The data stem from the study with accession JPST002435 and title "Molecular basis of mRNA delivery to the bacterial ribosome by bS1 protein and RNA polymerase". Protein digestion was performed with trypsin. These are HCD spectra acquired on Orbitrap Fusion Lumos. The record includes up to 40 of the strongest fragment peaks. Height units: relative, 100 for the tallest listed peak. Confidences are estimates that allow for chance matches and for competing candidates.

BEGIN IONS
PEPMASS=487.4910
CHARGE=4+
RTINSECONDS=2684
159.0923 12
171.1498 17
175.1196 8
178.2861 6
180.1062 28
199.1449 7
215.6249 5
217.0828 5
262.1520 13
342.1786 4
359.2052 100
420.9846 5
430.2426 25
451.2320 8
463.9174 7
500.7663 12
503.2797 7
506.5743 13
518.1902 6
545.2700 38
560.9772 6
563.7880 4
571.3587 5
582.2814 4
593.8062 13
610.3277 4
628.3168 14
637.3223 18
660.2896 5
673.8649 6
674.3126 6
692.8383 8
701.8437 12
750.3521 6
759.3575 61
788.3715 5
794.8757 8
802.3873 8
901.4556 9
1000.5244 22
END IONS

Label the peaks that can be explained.
y1 +R = 175.1196, y2 +S = 262.1520, y3 +P = 359.2052, y3++ = 180.1062, y4 +A = 430.2426, y4++ = 215.6249, y5 +D = 545.2700, y6 +E = 674.3126, b2 +VV = 199.1449, b7 = 788.3715, b8 +L = 901.4556, b8++ = 451.2320, b9 +V = 1000.5244, b9++ = 500.7663, b10++ +W = 593.8062, b11++ +S = 637.3223, b12++ +E = 701.8437, b13++ +D = 759.3575, b13+++ = 506.5743, b14++ +A = 794.8757, y3-NH3 = 342.1786, b11-H2O++ = 628.3168, b12-H2O++ = 692.8383, b13-H2O++ = 750.3521, a2 = 171.1498, internal-SE = 217.0828, internal-WSED = 518.1902, immonium W = 159.0923

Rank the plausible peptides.
- VVDEAHHLVWSEDAPSR: confident

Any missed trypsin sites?
The peptide contains none.

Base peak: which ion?
m/z 359.2052 is labelled y3, which refers to the last 3 residues (PSR), charge 1+.